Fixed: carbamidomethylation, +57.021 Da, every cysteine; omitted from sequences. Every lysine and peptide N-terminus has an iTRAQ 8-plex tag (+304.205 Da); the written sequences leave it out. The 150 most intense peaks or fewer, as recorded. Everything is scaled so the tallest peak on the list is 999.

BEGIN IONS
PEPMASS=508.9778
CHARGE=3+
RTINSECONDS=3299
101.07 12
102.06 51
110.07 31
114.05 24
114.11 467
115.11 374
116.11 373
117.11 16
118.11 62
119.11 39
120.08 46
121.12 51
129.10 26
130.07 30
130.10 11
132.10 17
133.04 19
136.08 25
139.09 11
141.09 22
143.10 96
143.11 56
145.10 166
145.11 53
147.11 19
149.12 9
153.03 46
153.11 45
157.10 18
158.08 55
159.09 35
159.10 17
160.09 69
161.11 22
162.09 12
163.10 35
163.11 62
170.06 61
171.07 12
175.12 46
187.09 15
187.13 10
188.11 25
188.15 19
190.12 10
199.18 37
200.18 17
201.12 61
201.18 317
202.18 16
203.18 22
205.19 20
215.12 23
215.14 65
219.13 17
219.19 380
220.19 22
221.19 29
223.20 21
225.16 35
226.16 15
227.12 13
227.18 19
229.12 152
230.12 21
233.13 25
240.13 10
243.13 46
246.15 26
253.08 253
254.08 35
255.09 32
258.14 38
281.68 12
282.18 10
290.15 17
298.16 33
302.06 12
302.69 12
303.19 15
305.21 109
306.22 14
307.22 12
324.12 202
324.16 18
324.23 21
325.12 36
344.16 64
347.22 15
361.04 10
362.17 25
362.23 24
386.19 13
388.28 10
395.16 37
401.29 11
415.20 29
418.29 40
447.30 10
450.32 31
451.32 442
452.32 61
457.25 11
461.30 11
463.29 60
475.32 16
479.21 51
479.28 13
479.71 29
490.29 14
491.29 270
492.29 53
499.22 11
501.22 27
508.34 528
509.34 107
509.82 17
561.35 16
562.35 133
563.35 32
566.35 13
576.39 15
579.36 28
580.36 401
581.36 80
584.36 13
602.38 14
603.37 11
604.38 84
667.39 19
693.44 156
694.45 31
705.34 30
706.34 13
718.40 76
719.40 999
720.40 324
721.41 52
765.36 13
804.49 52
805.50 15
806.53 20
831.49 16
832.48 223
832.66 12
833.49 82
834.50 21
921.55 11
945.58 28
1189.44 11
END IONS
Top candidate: WLDILEK, 0.99
Modified residues: only the fixed ones
Molecular formula: C58[13C]14H117N15[15N]2O18
Intensity explained: 56%
Cleavages seen: 6 of 6
Taxon: Penaeus vannamei
Order not fixed by the main ion series: none
Peaks accounted for: 719.40 is b3; 114.11 is reporter; 451.32 is y1; 580.36 is y2; 115.11 is reporter; 116.11 is reporter; 720.40 is b3 isotope; 491.29 is b1; 832.48 is b4; 693.44 is y3; 229.12 is internal-LD; 562.35 is y2-H2O; 305.21 is tag ion; 604.38 is b2; 833.49 is b4 isotope; 581.36 is y2 isotope; 215.14 is internal-LE-CO; 118.11 is reporter; 452.32 is y1 isotope; 201.12 is internal-LD-CO; 463.29 is a1; 492.29 is b1 isotope; 804.49 is a4; 721.41 is b3 2nd isotope; 121.12 is reporter; 102.06 is Imm-E; 243.13 is internal-LE; 119.11 is reporter; 199.18 is internal-IL-CO; 159.09 is Imm-W; 563.35 is y2-H2O isotope; 694.45 is y3 isotope; 834.50 is b4 2nd isotope; 230.12 is internal-LD isotope; 806.53 is y4; 227.18 is internal-IL; 117.11 is reporter; 347.22 is y3++; 306.22 is tag ion isotope; 281.68 is y2-H2O++; 921.55 is y5

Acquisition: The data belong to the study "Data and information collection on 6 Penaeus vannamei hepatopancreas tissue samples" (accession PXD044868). Sample origin: Penaeus vannamei. Conditions of this sample: material: hepatopancreas; treatment: white spot syndrome virus infection; time: 12 h post infection. Digested with trypsin. Tandem mass spectra were obtained on Q Exactive HF.